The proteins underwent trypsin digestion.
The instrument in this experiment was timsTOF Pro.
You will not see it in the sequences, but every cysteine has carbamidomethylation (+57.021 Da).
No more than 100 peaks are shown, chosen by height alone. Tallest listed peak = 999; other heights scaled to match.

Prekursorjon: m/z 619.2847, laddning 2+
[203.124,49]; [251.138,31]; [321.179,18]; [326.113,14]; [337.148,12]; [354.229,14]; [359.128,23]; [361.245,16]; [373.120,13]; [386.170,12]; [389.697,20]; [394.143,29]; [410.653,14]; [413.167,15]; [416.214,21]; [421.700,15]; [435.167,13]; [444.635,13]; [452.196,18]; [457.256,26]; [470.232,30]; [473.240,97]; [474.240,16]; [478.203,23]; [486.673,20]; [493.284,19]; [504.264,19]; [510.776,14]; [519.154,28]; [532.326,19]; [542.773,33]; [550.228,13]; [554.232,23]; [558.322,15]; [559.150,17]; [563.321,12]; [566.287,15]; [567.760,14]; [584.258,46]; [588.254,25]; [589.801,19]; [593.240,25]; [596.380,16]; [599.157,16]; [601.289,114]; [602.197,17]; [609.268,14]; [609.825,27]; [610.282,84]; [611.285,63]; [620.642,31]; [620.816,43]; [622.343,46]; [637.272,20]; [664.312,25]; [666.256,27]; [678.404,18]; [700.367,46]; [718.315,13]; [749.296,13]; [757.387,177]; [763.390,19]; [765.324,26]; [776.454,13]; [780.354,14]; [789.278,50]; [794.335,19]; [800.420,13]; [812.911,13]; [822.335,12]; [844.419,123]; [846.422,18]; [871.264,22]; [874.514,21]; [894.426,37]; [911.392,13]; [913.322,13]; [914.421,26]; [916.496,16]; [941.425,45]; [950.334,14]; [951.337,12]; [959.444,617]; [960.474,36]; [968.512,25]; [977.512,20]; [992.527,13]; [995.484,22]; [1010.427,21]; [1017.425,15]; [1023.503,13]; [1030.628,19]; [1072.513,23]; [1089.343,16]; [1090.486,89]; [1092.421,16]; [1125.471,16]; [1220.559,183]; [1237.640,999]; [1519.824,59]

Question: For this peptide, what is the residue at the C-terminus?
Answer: Lysine, i.e. K.

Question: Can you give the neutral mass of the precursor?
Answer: 1236.555 Da [(m/z − 1.00728) × 2].

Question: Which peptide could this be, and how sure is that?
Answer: FMDSGVQGPDGK - 0.99

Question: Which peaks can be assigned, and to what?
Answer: [(394.14, "b3"), (416.21, "y4"), (473.24, "y5"), (474.24, "y5 isotope"), (601.29, "y6"), (609.27, "a6"), (610.28, "p-H2O^2"), (637.27, "b6"), (700.37, "y7"), (757.39, "y8"), (765.32, "b7"), (822.34, "b8"), (844.42, "y9"), (941.43, "y10-H2O"), (959.44, "y10"), (1090.49, "y11")]

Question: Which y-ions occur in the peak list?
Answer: y4, y5, y6, y7, y8, y9, y10 and y11.

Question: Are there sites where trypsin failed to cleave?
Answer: There are none.

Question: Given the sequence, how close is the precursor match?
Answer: Calculation gives m/z 619.2795, hence an error of +8.4 ppm.